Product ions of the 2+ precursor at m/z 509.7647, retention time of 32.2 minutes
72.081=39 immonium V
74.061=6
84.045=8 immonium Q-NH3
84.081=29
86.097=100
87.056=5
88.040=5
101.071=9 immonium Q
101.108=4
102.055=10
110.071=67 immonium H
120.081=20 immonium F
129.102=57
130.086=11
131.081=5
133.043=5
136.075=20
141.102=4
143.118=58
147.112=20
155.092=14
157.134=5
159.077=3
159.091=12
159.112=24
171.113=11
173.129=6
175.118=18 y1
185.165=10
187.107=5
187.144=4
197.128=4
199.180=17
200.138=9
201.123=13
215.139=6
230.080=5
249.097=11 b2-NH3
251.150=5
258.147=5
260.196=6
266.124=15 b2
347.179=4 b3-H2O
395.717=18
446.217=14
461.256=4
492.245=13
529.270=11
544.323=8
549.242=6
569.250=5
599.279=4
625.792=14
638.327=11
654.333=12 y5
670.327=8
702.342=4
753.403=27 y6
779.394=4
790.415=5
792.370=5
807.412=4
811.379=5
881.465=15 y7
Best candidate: HQVQFFGR
Probability: 0.99
Alternative assignments: n/a
PTMs: none | Theoretical neutral mass: 1017.5144 Da | Share of listed intensity explained: 28% | Bonds covered: 4 of 7 | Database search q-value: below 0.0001 | Protein's organism: Nasonia vitripennis | Order not shown by the fragments: Q4-G7

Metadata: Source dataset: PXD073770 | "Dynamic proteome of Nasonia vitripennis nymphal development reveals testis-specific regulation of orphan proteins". The sample was sourced from Nasonia vitripennis. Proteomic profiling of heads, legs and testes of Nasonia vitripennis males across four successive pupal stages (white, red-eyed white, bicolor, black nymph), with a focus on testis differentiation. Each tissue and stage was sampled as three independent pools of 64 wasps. Digestion: trypsin. Which instrument? Q Exactive HF.